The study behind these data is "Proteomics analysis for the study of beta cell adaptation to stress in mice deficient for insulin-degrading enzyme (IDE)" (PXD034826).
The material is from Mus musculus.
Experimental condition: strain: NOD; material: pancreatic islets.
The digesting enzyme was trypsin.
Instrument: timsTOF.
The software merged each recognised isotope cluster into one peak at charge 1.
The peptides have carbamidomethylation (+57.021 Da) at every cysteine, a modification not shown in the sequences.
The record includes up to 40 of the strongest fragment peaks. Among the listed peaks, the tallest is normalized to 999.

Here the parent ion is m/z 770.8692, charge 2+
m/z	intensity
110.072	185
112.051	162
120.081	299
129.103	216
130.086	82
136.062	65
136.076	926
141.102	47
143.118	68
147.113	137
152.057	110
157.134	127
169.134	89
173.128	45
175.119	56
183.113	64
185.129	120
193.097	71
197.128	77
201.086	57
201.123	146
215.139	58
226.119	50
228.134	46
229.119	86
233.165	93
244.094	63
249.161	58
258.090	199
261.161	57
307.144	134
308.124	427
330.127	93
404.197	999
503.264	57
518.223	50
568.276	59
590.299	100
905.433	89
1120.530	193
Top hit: SGYLSQDTVSVPCK
P(correct): 99%
Next best: nothing close
Modifications: only the fixed ones
Formula: C65H105N17O24S
Calculated monoisotopic mass: 1539.7239 Da
Precursor mass error: -0.0 ppm
Explained intensity: 67%
Bond coverage: 8 of 13
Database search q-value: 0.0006
Precursor neutral mass: 1539.724 Da
Ion assignments: 129.103 [y1-H2O+] | 130.086 [y1-NH3+] | 136.076 [imm Y] | 147.113 [y1+] | 169.134 [int. VP-CO] | 173.128 [int. LS-CO] | 183.113 [int. LS-H2O] | 197.128 [int. VP] | 201.123 [int. LS] | 244.094 [int. QD] | 258.090 [int. PC] | 307.144 [y2+] | 308.124 [b3+] | 404.197 [y3+] | 503.264 [y4+] | 590.299 [y5+] | 905.433 [y8+] | 1120.530 [y10+]